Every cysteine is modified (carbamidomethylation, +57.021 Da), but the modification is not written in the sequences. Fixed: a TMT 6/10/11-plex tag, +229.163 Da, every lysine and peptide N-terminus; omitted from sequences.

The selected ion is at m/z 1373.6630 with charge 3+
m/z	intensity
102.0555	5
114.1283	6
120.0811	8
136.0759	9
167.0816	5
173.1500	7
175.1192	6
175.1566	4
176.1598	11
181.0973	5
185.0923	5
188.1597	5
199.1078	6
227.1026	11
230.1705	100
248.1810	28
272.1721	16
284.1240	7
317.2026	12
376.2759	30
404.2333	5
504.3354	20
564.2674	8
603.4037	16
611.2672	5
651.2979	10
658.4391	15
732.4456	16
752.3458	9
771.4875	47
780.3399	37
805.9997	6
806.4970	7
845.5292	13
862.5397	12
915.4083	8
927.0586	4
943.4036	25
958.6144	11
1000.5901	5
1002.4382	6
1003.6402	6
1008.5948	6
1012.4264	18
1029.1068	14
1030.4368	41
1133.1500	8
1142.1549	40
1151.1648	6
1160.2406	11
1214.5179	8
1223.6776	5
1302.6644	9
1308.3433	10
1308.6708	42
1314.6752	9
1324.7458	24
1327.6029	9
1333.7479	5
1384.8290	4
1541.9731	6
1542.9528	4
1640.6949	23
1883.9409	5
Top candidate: SSCSEYSPSIES[Phospho]DPEGFEIS[Phospho]PEKIIEVQK
ID confidence: confident
Modified residues: phosphorylation on S12 and phosphorylation on S20; Formula: C165[13C]12H281N36[15N]3O66P2S; Mass error: +8.0 ppm; Backbone bonds with an ion: 17 of 28; Protein match: Protein piccolo (Pclo, Q9QYX7); Precursor neutral mass: 4117.967 Da
Fragment ions:
102.0555	5	imm(E)
114.1283	6	?
120.0811	8	imm(F)
136.0759	9	imm(Y)
167.0816	5	internal SP-H2O
173.1500	7	?
175.1192	6	?
175.1566	4	?
176.1598	11	?
181.0973	5	?
185.0923	5	internal SP
188.1597	5	?
199.1078	6	internal PE-CO
227.1026	11	internal PE
230.1705	100	whole tag
248.1810	28	?
272.1721	16	?
284.1240	7	internal PEG
317.2026	12	b1
376.2759	30	y1
404.2333	5	b2
504.3354	20	y2
564.2674	8	b3
603.4037	16	y3
611.2672	5	?
651.2979	10	b4
658.4391	15	y7 2+
732.4456	16	y4
752.3458	9	a5
771.4875	47	y9 2+
780.3399	37	b5
805.9997	6	y10-H3PO4 2+
806.4970	7	y10-H3PO4 2+ M+1
845.5292	13	y5
862.5397	12	y11-H3PO4 2+
915.4083	8	a6
927.0586	4	y12-H3PO4 2+
943.4036	25	b6
958.6144	11	y6
1000.5901	5	y13-H3PO4 2+
1002.4382	6	a7
1003.6402	6	?
1008.5948	6	?
1012.4264	18	b7-H2O
1029.1068	14	y14-H3PO4 2+
1030.4368	41	b7
1133.1500	8	?
1142.1549	40	y16-H3PO4 2+
1151.1648	6	?
1160.2406	11	?
1214.5179	8	b9
1223.6776	5	?
1302.6644	9	?
1308.3433	10	?
1308.6708	42	?
1314.6752	9	?
1324.7458	24	?
1327.6029	9	b10
1333.7479	5	?
1384.8290	4	?
1541.9731	6	y9
1542.9528	4	?
1640.6949	23	b13-H3PO4
1883.9409	5	?

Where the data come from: Organism of origin: Mus musculus. Digested with trypsin. The spectra were recorded with HCD fragmentation.